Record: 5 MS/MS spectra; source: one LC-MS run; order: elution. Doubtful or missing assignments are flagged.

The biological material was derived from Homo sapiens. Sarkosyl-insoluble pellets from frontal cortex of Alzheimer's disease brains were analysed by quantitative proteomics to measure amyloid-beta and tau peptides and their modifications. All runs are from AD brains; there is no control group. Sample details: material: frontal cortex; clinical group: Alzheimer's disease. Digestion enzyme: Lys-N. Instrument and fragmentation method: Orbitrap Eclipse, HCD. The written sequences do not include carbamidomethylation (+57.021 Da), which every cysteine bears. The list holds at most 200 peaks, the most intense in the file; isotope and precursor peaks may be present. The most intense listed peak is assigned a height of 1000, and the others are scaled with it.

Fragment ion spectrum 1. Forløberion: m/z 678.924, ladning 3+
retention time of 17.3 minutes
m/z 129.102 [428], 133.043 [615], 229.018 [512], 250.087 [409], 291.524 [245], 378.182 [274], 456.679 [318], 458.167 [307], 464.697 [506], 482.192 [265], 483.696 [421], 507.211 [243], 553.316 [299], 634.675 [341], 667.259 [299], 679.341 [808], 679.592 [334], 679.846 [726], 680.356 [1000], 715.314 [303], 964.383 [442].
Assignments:
ion	m/z
y2	250.087
y3	378.182
y5	667.259
y8	964.383
b2^2+	129.102
internal PAECEK	715.314
Imm-C(cam)	133.043
Interpretation: KKSCCSCCPAECEKCA
Probability: 0.90
Cleavages seen: 5 of 15

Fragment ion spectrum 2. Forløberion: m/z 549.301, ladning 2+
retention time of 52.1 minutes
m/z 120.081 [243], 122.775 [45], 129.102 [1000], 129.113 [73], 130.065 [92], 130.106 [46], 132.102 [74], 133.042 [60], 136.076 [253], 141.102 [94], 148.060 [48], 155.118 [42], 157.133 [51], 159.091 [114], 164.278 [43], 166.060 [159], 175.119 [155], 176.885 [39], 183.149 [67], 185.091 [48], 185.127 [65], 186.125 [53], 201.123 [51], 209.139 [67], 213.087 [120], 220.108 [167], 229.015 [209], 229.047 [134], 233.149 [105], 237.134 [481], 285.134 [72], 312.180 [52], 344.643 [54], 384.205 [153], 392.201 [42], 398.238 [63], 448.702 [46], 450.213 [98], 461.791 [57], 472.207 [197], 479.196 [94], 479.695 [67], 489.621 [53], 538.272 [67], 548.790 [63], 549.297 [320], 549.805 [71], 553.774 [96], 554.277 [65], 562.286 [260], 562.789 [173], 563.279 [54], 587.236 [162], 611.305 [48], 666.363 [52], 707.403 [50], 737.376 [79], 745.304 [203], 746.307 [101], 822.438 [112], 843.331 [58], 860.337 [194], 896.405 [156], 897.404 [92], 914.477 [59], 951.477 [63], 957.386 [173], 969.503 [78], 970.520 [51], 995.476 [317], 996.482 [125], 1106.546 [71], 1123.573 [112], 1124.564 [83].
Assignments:
ion	m/z
y1	132.102
y2	233.149
y6	707.403
y7	822.438
y8	969.503
b4	538.272
b5	666.363
y8-H2O	951.477
Imm-F	120.081
Interpretation: KFDFKAQTL
Probability: 0.90
Cleavages seen: 7 of 8
Likely co-fragmented peptide: KVFRQYWDIPDGTDCHR [z=4] - y1 175.119, y2 312.180, y3 472.207, y4 587.236, y6 745.304, y8 957.386, b8 1123.573

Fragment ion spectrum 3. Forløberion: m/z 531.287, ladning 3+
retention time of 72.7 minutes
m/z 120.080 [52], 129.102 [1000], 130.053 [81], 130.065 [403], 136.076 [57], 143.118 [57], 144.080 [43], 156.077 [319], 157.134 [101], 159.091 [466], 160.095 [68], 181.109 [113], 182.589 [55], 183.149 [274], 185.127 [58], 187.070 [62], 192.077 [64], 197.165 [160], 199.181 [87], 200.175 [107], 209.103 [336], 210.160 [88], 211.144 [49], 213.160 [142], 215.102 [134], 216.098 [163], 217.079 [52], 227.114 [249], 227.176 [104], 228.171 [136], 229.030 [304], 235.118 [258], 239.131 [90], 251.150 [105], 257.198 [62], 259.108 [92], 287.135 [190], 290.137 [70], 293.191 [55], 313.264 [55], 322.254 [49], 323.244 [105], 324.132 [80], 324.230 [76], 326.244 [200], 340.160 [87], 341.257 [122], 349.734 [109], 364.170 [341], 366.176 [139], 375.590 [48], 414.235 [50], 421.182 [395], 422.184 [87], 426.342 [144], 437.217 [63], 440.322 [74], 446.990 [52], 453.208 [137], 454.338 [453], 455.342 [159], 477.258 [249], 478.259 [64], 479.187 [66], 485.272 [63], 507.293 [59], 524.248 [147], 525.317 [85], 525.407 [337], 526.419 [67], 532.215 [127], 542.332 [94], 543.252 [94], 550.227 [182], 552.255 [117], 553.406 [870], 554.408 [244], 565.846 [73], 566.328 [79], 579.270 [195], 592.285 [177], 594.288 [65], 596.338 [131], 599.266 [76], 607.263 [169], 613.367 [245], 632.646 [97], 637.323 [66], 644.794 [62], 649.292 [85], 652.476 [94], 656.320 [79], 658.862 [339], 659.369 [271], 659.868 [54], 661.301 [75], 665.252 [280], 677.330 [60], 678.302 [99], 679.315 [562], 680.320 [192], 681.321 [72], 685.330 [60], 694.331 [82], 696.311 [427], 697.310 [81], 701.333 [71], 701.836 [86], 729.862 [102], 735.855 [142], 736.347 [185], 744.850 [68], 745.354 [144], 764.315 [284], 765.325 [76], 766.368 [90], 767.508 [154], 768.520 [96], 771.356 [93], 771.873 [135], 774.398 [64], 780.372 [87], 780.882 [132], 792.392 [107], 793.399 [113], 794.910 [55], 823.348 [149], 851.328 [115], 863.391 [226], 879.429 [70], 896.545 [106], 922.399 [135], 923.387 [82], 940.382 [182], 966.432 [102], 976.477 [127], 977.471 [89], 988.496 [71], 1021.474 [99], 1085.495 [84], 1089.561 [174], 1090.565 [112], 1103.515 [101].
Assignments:
ion	m/z
y5	599.266
y6	696.311
y8	940.382
b2	228.171
b3	341.257
b4	454.338
b5	553.406
b6	652.476
b7	767.508
b8	896.545
b12^2+	658.862
y6-H2O	678.302
b2-H2O	210.160
b2-NH3	211.144
b3-H2O	323.244
b3-NH3	324.230
a2	200.175
a3	313.264
a4	426.342
internal HAD	324.132
internal VLL	326.244
internal PHAD	421.182
internal DEPH	479.187
internal PHADW	607.263
Imm-W	159.091
Imm-W iso1	160.095
internal PHAD iso1	422.184
b4 iso1	455.342
b5 iso1	554.408
b12^2+ iso1	659.369
b12^2+ iso2	659.868
y6 iso1	697.310
Interpretation: KVLLVVDEPHADWA
Probability: 0.99
Cleavages seen: 9 of 13

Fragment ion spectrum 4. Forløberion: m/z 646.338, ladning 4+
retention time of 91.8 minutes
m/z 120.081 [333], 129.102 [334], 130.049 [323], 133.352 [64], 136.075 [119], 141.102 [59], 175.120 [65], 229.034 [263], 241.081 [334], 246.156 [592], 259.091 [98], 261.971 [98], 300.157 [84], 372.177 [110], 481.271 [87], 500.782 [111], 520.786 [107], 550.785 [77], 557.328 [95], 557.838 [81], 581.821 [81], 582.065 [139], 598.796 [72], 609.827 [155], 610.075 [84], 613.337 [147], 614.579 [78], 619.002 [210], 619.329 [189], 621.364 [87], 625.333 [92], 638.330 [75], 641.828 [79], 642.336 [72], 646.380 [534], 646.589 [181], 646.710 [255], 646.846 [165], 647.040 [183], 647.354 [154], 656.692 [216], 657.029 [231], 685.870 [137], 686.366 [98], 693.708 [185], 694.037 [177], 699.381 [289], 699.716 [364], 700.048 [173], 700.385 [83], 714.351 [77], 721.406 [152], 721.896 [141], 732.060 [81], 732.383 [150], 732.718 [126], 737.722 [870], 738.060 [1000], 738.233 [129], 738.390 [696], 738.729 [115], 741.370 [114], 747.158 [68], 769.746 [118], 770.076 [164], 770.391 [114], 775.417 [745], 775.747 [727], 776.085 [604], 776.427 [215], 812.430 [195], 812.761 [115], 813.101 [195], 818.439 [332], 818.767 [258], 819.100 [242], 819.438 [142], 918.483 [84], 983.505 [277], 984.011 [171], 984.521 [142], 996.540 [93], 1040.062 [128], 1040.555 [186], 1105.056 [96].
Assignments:
ion	m/z
y1	175.120
y2	246.156
y8^2+	500.782
y9^2+	557.328
y10^2+	621.364
y11^2+	685.870
y12^2+	721.406
y12^3+	481.271
y15^3+	619.002
y16^3+	656.692
y17^3+	699.381
y18^3+	737.722
y19^3+	775.417
y20^3+	818.439
b1	130.049
b2	259.091
b3	372.177
y5-NH3	613.337
y17-NH3^2+	1040.062
b2-H2O	241.081
p-H2O^4+	641.828
y16^3+ iso1	657.029
y11^2+ iso1	686.366
y17^3+ iso1	699.716
y17^3+ iso2	700.048
y17^3+ iso3	700.385
y18^3+ iso1	738.060
y18^3+ iso2	738.390
y18^3+ iso3	738.729
y19^3+ iso1	775.747
y19^3+ iso2	776.085
y19^3+ iso3	776.427
y20^3+ iso1	818.767
y20^3+ iso2	819.100
y20^3+ iso3	819.438
y17-NH3^2+ iso1	1040.555
Interpretation: [Acetyl]-SELDQLRQEAEQLKNQIRDAR
Probability: 0.99
Cleavages seen: 13 of 20

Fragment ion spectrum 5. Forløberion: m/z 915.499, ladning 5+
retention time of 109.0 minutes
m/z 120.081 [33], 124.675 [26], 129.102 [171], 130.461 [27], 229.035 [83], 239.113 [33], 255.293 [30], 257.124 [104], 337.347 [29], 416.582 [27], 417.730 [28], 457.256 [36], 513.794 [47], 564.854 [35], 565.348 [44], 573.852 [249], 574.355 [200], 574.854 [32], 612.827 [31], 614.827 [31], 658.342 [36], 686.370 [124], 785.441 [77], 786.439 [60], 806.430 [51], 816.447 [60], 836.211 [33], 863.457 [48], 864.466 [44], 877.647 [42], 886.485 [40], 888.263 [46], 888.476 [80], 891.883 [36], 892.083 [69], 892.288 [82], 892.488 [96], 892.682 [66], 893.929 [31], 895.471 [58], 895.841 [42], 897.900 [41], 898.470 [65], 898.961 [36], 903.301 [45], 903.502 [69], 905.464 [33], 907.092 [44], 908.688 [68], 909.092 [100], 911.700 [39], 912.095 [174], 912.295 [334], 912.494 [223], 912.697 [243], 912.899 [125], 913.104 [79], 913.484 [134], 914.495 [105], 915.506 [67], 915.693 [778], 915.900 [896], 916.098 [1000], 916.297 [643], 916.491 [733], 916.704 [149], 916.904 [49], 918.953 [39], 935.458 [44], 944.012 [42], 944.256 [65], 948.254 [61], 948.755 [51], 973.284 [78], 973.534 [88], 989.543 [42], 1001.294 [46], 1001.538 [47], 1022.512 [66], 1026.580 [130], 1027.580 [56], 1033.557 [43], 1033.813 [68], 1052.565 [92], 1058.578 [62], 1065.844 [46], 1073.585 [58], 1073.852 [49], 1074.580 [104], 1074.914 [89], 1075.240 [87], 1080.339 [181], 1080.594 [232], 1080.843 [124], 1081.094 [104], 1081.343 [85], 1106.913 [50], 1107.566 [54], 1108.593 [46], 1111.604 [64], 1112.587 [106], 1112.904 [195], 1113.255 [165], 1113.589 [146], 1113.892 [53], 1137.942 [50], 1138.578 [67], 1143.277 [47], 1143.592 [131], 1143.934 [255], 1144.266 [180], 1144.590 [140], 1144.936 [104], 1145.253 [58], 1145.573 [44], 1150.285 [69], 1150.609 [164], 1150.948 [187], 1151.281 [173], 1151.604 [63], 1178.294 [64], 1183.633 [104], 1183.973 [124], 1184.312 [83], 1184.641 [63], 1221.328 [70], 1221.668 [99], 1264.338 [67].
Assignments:
ion	m/z
y2	257.124
y10^2+	573.852
y28^3+	1112.587
y29^3+	1150.285
b6	686.370
b7	785.441
b8	913.484
b8^2+	457.256
b9	1026.580
b9^2+	513.794
y2-H2O	239.113
y10-H2O^2+	564.854
y10-NH3^2+	565.348
p-NH3^5+	912.095
y10^2+ iso1	574.355
y10^2+ iso2	574.854
b7 iso1	786.439
p-NH3^5+ iso1	912.295
p-NH3^5+ iso2	912.494
p-NH3^5+ iso3	912.697
b8 iso1	914.495
b8 iso2	915.506
b9 iso1	1027.580
Interpretation: KSEVELVQLVIDGVNYLIDCERRLERGQDIRIPTPVIHT
Probability: 0.60
Could also be: another sequence or form (confidence 0.40)